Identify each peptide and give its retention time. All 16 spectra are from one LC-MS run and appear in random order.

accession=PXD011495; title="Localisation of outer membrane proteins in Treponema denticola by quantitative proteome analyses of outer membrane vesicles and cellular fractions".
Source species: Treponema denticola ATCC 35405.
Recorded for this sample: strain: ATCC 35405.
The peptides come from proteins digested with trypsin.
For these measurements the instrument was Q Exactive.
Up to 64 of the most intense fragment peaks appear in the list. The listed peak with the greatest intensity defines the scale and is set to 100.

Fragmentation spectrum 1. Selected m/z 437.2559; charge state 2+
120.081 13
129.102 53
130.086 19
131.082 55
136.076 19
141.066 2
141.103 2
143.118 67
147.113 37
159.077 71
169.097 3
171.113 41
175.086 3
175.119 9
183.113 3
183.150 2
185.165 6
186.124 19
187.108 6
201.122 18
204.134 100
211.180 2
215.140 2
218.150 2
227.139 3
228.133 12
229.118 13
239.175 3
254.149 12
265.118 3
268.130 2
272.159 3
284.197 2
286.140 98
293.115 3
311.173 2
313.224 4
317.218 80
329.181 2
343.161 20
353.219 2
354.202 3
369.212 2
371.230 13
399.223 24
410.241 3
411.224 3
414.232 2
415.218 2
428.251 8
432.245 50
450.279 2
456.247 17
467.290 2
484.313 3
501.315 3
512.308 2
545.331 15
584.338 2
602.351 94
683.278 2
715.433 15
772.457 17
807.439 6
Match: TGLGIDLGK
How sure: high
Also possible: nothing close
Peaks accounted for:
ion	m/z
y1-H2O	129.102
y1-NH3	130.086
a2	131.082
b2-H2O	141.066
GL-CO internal	143.118
y1	147.113
b2	159.077
GL internal	171.113
y2-H2O	186.124
y2-NH3	187.108
ID-CO internal	201.122
y2	204.134
GLG internal	228.133
ID internal	229.118
b3-H2O	254.149
b3	272.159
LGI internal	284.197
GID internal	286.140
b4-H2O	311.173
y3	317.218
b4	329.181
LGID internal	399.223
y4-H2O	414.232
y4-NH3	415.218
p-H2O++	428.251
y4	432.245
y5	545.331
y6-H2O	584.338
y6	602.351
y7	715.433
y8	772.457
Retention time: 55.4 min

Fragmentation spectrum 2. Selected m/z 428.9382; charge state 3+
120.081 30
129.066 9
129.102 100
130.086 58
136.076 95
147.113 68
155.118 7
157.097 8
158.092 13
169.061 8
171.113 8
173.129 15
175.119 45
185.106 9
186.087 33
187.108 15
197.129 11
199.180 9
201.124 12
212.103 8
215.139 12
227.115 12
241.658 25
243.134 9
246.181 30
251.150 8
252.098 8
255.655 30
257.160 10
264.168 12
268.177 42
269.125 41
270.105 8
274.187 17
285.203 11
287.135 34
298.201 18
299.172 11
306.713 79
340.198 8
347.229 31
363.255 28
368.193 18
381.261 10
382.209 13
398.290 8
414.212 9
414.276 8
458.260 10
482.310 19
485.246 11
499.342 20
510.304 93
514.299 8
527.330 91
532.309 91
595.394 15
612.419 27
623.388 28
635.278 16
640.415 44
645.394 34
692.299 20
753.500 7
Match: KRIEILGQTVK
How sure: high
Also possible: nothing close
Peaks accounted for:
ion	m/z
y1-H2O	129.102
y1-NH3	130.086
y1	147.113
GQ-CO internal	158.092
LG internal	171.113
TV-CO internal	173.129
GQ internal	186.087
TV internal	201.124
IE-CO internal	215.139
IE internal	243.134
y2	246.181
b4-NH3++	255.655
b4++	264.168
b2-NH3	268.177
GQT-H2O internal	269.125
b2	285.203
GQT internal	287.135
LGQ internal	299.172
y3	347.229
b3-NH3	381.261
b3	398.290
y4-NH3	458.260
b4-NH3	510.304
y5-H2O	514.299
b4	527.330
y5	532.309
a5	612.419
b5-NH3	623.388
b5	640.415
y6	645.394
b6	753.500
Retention time: 41.2 min

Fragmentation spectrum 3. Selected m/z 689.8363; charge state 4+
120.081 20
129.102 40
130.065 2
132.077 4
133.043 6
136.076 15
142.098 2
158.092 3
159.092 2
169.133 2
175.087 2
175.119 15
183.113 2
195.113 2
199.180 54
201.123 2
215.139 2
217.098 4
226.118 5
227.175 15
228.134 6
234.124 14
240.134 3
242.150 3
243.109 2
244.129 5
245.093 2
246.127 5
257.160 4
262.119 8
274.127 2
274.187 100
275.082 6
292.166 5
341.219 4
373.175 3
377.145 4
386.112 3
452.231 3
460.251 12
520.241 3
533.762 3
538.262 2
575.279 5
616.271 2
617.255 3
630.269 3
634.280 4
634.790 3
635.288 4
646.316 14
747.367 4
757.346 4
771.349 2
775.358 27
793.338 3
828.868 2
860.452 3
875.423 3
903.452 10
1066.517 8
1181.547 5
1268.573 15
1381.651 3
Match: LLNFDKELQNC(+57.02)ISDYKEADADVR
How sure: high
Also possible: nothing close
Peaks accounted for:
ion	m/z
F immonium	120.081
C(cam) immonium	133.043
Y immonium	136.076
y1-NH3	158.092
y1	175.119
IS-H2O internal	183.113
y3++	195.113
a2	199.180
IS internal	201.123
b2	227.175
LN internal	228.134
NF-CO internal	234.124
LQ internal	242.150
QN internal	243.109
DK internal	244.129
y2-NH3	257.160
NF internal	262.119
y2	274.187
NC(+57.02) internal	275.082
YK internal	292.166
b3	341.219
NFD internal	377.145
y8++	452.231
y4	460.251
FDKE internal	520.241
y9++	533.762
y5	575.279
y11++	634.790
y11++ isotope	635.288
y6	646.316
y7-H2O	757.346
y13++	771.349
y7	775.358
b7	860.452
y8	903.452
y9	1066.517
y10	1181.547
y11	1268.573
y12	1381.651
Retention time: 72.5 min

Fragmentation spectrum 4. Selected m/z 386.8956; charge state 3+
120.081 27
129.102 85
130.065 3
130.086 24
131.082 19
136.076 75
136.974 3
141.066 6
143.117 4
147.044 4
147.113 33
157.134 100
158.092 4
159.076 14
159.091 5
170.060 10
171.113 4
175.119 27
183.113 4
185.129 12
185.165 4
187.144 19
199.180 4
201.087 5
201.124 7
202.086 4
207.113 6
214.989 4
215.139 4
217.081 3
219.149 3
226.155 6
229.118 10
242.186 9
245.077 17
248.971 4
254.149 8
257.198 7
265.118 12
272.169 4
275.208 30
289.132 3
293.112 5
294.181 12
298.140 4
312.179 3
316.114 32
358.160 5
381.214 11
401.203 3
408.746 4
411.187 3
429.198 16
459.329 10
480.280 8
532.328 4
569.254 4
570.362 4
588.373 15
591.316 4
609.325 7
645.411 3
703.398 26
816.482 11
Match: AIGTLDEAIKK
How sure: high
Also possible: nothing close
Peaks accounted for:
ion	m/z
y1-H2O	129.102
y1-NH3	130.086
y1	147.113
a2	157.134
b2	185.129
y2-H2O	257.198
y2	275.208
DEA internal	316.114
LDE internal	358.160
y7++	408.746
LDEA internal	429.198
y4	459.329
y5-H2O	570.362
y5	588.373
y6	703.398
y7	816.482
Retention time: 40.7 min

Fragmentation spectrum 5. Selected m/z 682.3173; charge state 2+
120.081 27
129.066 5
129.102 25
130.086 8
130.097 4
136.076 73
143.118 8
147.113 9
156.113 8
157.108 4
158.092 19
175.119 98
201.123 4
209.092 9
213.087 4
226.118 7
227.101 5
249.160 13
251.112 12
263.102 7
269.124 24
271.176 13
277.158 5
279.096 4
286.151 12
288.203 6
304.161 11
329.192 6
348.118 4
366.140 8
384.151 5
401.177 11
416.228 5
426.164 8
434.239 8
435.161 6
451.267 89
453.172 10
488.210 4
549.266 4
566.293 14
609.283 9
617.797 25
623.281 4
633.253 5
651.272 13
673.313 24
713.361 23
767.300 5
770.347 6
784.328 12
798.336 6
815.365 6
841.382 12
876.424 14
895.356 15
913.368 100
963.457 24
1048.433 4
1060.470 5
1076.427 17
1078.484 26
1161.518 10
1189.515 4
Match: ERDSYFDYLR
How sure: high
Also possible: nothing close
Peaks accounted for:
ion	m/z
F immonium	120.081
Y immonium	136.076
y1-H2O	157.108
y1-NH3	158.092
y1	175.119
FD internal	263.102
b2-NH3	269.124
y2-NH3	271.176
DY internal	279.096
b2	286.151
y2	288.203
b3-NH3	384.151
b3	401.177
YFD internal	426.164
y3-NH3	434.239
y3	451.267
b4	488.210
y4-NH3	549.266
y4	566.293
y9-NH3++	609.283
y9++	617.797
a5	623.281
b5	651.272
p-H2O++	673.313
y5	713.361
a6	770.347
b6	798.336
y6	876.424
b7-H2O	895.356
b7	913.368
y7	963.457
a8	1048.433
y8-H2O	1060.470
b8	1076.427
y8	1078.484
a9	1161.518
b9	1189.515
Retention time: 58.4 min

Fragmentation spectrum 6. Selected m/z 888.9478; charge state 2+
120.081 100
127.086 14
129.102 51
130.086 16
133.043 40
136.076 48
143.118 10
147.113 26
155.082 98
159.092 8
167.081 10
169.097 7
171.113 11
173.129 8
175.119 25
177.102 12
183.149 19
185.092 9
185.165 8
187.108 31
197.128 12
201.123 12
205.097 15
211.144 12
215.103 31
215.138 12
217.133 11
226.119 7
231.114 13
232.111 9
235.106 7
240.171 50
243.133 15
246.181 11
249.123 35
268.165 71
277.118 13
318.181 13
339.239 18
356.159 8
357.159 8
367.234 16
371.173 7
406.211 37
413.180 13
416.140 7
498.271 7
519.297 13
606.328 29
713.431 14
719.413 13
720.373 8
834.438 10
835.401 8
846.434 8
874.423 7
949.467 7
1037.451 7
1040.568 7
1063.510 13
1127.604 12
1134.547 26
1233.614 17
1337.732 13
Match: EFPGIVANDDISLC(+57.02)VK
How sure: high
Also possible: nothing close
Peaks accounted for:
ion	m/z
F immonium	120.081
y1-H2O	129.102
y1-NH3	130.086
C(cam) immonium	133.043
y1	147.113
y2	246.181
a2	249.123
PGI internal	268.165
b2	277.118
b3-H2O	356.159
PGIV internal	367.234
y3	406.211
b4-H2O	413.180
ANDD internal	416.140
y4	519.297
y5	606.328
y6	719.413
y7	834.438
y8	949.467
y9	1063.510
y10	1134.547
y11	1233.614
Retention time: 76.3 min

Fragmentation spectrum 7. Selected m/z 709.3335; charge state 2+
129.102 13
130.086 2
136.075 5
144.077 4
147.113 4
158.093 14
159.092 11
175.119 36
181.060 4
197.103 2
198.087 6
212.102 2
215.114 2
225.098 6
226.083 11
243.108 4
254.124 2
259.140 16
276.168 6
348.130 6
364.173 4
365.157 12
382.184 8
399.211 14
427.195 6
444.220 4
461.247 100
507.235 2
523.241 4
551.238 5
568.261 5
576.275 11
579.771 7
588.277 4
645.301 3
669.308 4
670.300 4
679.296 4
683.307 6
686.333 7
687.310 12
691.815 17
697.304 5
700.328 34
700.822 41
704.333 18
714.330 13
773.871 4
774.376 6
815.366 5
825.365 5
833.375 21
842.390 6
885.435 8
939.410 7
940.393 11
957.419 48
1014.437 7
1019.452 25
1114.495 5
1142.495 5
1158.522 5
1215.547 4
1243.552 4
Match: QNRWEQDGQTR
How sure: high
Also possible: nothing close
Peaks accounted for:
ion	m/z
y1-NH3	158.093
W immonium	159.092
y1	175.119
a2	215.114
b2-H2O	225.098
b2-NH3	226.083
b2	243.108
y2-NH3	259.140
y2	276.168
b3-NH3	382.184
b3	399.211
y4-NH3	444.220
y4	461.247
b4-NH3	568.261
y5	576.275
y9-NH3++	579.771
y9++	588.277
y10++	645.301
y6-H2O	686.333
y6-NH3	687.310
b5-NH3	697.304
p-H2O++	700.328
p-NH3++	700.822
y6	704.333
b5	714.330
y7-H2O	815.366
b6-NH3	825.365
y7	833.375
b6	842.390
b7-H2O	939.410
b7-NH3	940.393
b7	957.419
b8	1014.437
y8	1019.452
b9	1142.495
y9-NH3	1158.522
a10	1215.547
b10	1243.552
Retention time: 23.0 min

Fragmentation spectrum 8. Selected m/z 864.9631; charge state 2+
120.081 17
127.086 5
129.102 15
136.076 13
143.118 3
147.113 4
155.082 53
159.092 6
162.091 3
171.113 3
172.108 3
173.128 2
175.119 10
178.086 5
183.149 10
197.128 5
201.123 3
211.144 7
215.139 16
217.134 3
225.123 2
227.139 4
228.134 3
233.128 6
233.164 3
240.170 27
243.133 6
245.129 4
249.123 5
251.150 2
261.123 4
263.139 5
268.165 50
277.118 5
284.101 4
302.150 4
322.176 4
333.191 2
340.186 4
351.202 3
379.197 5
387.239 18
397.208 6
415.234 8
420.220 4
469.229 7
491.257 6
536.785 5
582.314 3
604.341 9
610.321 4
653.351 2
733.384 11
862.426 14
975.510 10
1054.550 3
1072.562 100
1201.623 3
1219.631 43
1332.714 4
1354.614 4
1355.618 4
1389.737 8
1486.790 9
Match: ELPGIFPIEEIASSAR
How sure: high
Also possible: nothing close
Peaks accounted for:
ion	m/z
F immonium	120.081
PG-CO internal	127.086
GI-CO internal	143.118
PG internal	155.082
GI internal	171.113
y1	175.119
LP-CO internal	183.149
LP internal	211.144
a2	215.139
FP-CO internal	217.134
b2-H2O	225.123
b2	243.133
FP internal	245.129
LPG internal	268.165
b3-H2O	322.176
y3	333.191
b3	340.186
b4-H2O	379.197
b4	397.208
PGIF internal	415.234
y4	420.220
PIEE internal	469.229
y5	491.257
y10++	536.785
PIEEI internal	582.314
y6	604.341
y11++	610.321
PIEEIA internal	653.351
y7	733.384
y8	862.426
y9	975.510
y10-H2O	1054.550
y10	1072.562
y11-H2O	1201.623
y11	1219.631
y12	1332.714
y13	1389.737
y14	1486.790
Retention time: 79.4 min

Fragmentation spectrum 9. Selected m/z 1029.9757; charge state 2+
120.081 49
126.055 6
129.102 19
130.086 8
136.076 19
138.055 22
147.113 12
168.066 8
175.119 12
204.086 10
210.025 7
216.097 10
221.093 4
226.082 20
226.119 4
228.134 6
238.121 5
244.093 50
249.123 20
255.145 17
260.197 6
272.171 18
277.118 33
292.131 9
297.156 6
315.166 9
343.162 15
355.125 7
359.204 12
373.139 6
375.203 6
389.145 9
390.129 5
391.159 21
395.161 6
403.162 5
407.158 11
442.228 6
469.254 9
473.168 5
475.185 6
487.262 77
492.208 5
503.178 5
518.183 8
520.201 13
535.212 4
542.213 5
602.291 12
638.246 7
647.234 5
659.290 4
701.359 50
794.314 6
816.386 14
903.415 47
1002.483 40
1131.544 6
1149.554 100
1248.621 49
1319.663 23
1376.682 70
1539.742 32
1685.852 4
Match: FENEYGAVFVSDVDQSPR
How sure: high
Also possible: nothing close
Peaks accounted for:
ion	m/z
F immonium	120.081
Y immonium	136.076
y1	175.119
QS internal	216.097
YG internal	221.093
EN-H2O internal	226.082
GAV internal	228.134
EN internal	244.093
a2	249.123
y2-NH3	255.145
y2	272.171
b2	277.118
YGA internal	292.131
VDQ internal	343.162
y3	359.204
GAVF internal	375.203
NEY-H2O internal	389.145
b3	391.159
NEY internal	407.158
y4-H2O	469.254
y4	487.262
a4	492.208
b4-NH3	503.178
b4	520.201
y5	602.291
y6	701.359
y7	816.386
y8	903.415
y9	1002.483
y10-H2O	1131.544
y10	1149.554
y11	1248.621
y12	1319.663
y13	1376.682
y14	1539.742
Retention time: 71.3 min

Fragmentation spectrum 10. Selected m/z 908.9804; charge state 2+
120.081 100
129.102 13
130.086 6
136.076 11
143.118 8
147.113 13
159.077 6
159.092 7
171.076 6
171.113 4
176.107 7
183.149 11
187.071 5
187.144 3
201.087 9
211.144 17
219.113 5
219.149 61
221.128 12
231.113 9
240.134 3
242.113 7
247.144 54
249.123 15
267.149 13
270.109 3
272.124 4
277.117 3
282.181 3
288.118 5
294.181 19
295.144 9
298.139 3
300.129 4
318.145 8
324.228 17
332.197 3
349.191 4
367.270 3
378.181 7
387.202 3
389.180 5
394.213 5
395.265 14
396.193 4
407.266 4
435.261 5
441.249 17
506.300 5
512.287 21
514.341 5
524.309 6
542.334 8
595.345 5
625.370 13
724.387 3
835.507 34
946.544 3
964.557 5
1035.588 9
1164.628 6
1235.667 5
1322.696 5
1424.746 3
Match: VFFTSAEAEPLLAFFK
How sure: high
Also possible: nothing close
Peaks accounted for:
ion	m/z
F immonium	120.081
y1-H2O	129.102
y1-NH3	130.086
y1	147.113
SA internal	159.077
PL-CO internal	183.149
AE internal	201.087
PL internal	211.144
AF internal	219.113
a2	219.149
FT-CO internal	221.128
FT-H2O internal	231.113
b2	247.144
FT internal	249.123
FF-CO internal	267.149
SAE-H2O internal	270.109
AEA internal	272.124
SAE internal	288.118
y2	294.181
FF internal	295.144
AEP internal	298.139
PLL internal	324.228
LAF internal	332.197
FFT-H2O internal	378.181
b3	394.213
PLLA internal	395.265
FFT internal	396.193
y3	441.249
y4	512.287
PLLAF internal	542.334
y5	625.370
y7	835.507
y8-H2O	946.544
y8	964.557
y9	1035.588
y10	1164.628
y11	1235.667
y12	1322.696
Retention time: 81.4 min

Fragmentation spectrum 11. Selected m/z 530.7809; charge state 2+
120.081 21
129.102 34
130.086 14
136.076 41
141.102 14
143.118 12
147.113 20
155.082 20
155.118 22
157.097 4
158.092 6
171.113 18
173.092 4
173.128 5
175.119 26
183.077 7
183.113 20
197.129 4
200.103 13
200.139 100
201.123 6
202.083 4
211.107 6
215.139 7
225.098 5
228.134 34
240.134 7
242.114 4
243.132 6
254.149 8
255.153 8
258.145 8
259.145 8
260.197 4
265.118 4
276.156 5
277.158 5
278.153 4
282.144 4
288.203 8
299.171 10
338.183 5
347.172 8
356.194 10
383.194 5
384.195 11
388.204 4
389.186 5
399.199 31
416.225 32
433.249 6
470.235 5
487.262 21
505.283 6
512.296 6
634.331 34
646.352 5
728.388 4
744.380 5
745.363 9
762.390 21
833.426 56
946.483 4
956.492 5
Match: NIAQFAPGSR
How sure: high
Also possible: nothing close
Peaks accounted for:
ion	m/z
F immonium	120.081
PG internal	155.082
y1-NH3	158.092
y1	175.119
AQ internal	200.103
a2	200.139
b2-NH3	211.107
b2	228.134
PGS internal	242.114
b3-NH3	282.144
b3	299.171
AQF internal	347.172
y4-NH3	399.199
y4	416.225
y5-NH3	470.235
y5	487.262
y6	634.331
y7-H2O	744.380
y7-NH3	745.363
y7	762.390
y8	833.426
Retention time: 42.9 min

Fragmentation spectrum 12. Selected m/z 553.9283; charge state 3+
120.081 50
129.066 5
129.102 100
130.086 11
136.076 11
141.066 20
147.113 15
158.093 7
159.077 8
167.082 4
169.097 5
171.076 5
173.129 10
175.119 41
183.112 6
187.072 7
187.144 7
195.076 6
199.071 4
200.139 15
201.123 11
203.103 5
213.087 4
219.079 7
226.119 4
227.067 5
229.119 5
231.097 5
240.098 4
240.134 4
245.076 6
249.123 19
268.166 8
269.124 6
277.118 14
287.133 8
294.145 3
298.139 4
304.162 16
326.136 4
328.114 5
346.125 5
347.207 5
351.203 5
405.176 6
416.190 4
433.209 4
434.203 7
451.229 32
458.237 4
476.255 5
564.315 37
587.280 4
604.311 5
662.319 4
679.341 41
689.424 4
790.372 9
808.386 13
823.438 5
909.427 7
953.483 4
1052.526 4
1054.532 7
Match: AKFEQM(+15.99)TEDLFER
How sure: high
Also possible: nothing close
Peaks accounted for:
ion	m/z
F immonium	120.081
y1-NH3	158.093
y1	175.119
b2-NH3	183.112
b2	200.139
DL-CO internal	201.123
TE-CO internal	203.103
TE-H2O internal	213.087
y3++	226.119
ED-H2O internal	227.067
DL internal	229.119
TE internal	231.097
ED internal	245.076
FE-CO internal	249.123
FE internal	277.118
y2-NH3	287.133
b5-NH3++	294.145
y2	304.162
TED-H2O internal	328.114
TED internal	346.125
b3	347.207
FEQ internal	405.176
y3-NH3	434.203
y3	451.229
b4-H2O	458.237
b4	476.255
y4	564.315
b5-NH3	587.280
b5	604.311
y5-NH3	662.319
y5	679.341
y6-H2O	790.372
y6	808.386
y7	909.427
Retention time: 53.4 min

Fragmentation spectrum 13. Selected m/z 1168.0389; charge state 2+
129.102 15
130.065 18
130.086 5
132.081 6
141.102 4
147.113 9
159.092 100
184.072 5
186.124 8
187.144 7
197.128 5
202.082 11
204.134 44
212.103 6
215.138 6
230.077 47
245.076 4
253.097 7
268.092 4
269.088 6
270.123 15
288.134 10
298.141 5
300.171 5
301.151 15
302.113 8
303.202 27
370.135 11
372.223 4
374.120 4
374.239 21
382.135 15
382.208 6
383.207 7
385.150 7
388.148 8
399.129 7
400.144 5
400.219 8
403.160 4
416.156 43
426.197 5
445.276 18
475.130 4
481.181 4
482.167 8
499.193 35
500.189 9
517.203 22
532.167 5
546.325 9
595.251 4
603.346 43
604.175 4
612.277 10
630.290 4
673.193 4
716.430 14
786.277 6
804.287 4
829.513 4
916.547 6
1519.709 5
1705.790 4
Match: NDWTLWDDDEESLIGTAAVGK
How sure: high
Also possible: nothing close
Peaks accounted for:
ion	m/z
y1-H2O	129.102
y1-NH3	130.086
y1	147.113
W immonium	159.092
y2-H2O	186.124
TL-CO internal	187.144
TL-H2O internal	197.128
a2	202.082
y2	204.134
TL internal	215.138
b2	230.077
DE internal	245.076
WT-H2O internal	270.123
WT internal	288.134
LW internal	300.171
GTAA internal	301.151
DW internal	302.113
y3	303.202
DEE internal	374.120
y4	374.239
DWT-H2O internal	385.150
b3-NH3	399.129
DWT internal	403.160
b3	416.156
y5	445.276
DDDE internal	475.130
b4-H2O	499.193
b4	517.203
WDDD internal	532.167
y6	546.325
y7	603.346
b5-H2O	612.277
b5	630.290
y8	716.430
y9	829.513
y10	916.547
y15	1519.709
y16	1705.790
Retention time: 78.6 min

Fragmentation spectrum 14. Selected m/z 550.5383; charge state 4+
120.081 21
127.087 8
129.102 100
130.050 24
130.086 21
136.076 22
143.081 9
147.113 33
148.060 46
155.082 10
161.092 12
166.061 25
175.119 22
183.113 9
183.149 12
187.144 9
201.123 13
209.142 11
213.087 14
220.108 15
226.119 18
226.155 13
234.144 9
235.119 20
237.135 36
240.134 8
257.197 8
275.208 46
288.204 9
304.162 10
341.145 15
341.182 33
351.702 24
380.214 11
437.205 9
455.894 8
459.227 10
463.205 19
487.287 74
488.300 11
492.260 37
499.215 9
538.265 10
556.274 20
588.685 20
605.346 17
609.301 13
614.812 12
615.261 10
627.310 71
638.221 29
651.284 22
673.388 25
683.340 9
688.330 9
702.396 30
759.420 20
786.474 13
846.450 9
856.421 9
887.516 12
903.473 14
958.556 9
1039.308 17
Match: KPQDSAPSTSNQATISVPDKK
How sure: high
Also possible: nothing close
Peaks accounted for:
ion	m/z
y1-H2O	129.102
y1-NH3	130.086
y1	147.113
b4-H2O++	226.119
b2	226.155
y2-H2O	257.197
y2	275.208
PQD internal	341.145
PDK internal	341.182
y4	487.287
PQDSA internal	499.215
b5-H2O	538.265
b5	556.274
b6-H2O	609.301
b6	627.310
y6	673.388
y7	786.474
y8	887.516
y9	958.556
Retention time: 30.0 min

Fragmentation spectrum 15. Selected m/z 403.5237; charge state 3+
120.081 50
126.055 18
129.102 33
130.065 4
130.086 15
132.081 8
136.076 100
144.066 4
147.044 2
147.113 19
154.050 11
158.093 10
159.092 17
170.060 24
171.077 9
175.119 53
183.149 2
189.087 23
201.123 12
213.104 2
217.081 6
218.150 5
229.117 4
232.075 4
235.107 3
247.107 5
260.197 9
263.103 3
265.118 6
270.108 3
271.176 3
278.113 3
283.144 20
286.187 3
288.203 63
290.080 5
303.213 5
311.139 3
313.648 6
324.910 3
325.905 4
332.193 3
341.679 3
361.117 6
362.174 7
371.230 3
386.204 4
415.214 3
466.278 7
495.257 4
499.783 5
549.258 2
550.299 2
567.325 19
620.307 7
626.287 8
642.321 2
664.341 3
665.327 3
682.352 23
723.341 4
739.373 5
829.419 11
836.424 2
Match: SEYFDTYKR
How sure: high
Also possible: nothing close
Peaks accounted for:
ion	m/z
F immonium	120.081
Y immonium	136.076
y1-NH3	158.093
y1	175.119
a2	189.087
b2	217.081
FD-CO internal	235.107
TY-H2O internal	247.107
FD internal	263.103
TY internal	265.118
YF-CO internal	283.144
y2-NH3	286.187
y2	303.213
YF internal	311.139
y5++	341.679
y6++	415.214
y3	466.278
y4-NH3	550.299
y4	567.325
y5-H2O	664.341
y5-NH3	665.327
y5	682.352
y6	829.419
Retention time: 34.8 min

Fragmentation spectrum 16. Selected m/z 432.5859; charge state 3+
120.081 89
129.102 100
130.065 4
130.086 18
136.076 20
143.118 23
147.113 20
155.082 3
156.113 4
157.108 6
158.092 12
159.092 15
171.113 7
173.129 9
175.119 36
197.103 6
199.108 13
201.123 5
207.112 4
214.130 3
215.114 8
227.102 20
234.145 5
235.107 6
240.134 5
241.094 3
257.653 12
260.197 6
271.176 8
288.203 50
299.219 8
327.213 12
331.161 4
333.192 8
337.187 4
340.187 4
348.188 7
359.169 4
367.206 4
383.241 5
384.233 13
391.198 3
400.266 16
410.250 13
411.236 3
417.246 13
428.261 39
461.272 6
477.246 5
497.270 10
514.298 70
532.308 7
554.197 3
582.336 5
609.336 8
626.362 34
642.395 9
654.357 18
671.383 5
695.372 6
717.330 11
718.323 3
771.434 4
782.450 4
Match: RGLTPEKPELR
How sure: high
Also possible: nothing close
Peaks accounted for:
ion	m/z
y1-H2O	157.108
y1-NH3	158.092
y1	175.119
b2-NH3	197.103
b2	214.130
y4++	257.653
y2-NH3	271.176
y2	288.203
a3	299.219
b3	327.213
PEL internal	340.187
a4	400.266
b4-H2O	410.250
b4-NH3	411.236
y3	417.246
b4	428.261
y4-NH3	497.270
y4	514.298
a6	626.362
y5	642.395
b6	654.357
y6	771.434
b7	782.450
Retention time: 31.8 min